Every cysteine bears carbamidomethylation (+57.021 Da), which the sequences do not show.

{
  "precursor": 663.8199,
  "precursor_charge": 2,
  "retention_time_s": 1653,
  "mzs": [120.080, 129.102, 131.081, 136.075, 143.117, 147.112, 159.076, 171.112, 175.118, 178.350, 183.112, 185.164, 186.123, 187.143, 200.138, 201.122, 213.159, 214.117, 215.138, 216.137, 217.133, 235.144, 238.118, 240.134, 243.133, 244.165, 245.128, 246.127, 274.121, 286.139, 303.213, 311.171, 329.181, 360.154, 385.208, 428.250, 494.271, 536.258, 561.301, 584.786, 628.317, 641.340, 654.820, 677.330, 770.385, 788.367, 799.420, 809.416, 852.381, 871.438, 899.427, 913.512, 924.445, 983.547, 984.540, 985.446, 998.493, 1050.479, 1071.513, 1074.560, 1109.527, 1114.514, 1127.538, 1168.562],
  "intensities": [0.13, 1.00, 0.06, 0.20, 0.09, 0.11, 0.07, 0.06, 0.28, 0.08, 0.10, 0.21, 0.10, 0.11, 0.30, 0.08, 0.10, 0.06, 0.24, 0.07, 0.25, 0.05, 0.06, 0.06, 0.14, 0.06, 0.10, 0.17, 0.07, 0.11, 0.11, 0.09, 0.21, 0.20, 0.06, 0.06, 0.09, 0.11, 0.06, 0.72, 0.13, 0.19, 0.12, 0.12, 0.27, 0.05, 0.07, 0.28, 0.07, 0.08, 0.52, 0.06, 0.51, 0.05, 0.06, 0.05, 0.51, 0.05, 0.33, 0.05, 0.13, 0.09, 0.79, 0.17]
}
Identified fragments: [(175.118, "y1"), (303.213, "y2"), (561.301, "y4"), (809.416, "y6"), (924.445, "y7"), (1071.513, "y8"), (536.258, "y8(2+)"), (1168.562, "y9"), (584.786, "y9(2+)"), (159.076, "b2"), (238.118, "b3-H2O"), (131.081, "a2"), (654.820, "p-H2O(2+)"), (360.154, "int(PFD)"), (120.080, "imm F")]
ID: GTPFDFTEEKR 99%
Modified residues: none; Elemental formula: C59H87N15O20; Error: +0.1 ppm; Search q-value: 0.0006; Observed mass: 1325.625 Da; Order not fixed by the main ion series: G1-T2, F6-T7

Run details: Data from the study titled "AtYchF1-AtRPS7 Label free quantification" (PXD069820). Source species: Arabidopsis thaliana. Total protein from 11-day-old whole seedlings, chloroform-methanol precipitation, urea lysis, DTT/iodoacetamide, overnight tryptic digestion, C18 desalting; label-free LC-MS/MS on an Orbitrap Fusion Lumos. Recorded for this sample: material: whole seedlings; time: 11 days old. Protease for the digest: trypsin. Acquired on Orbitrap Fusion Lumos with HCD.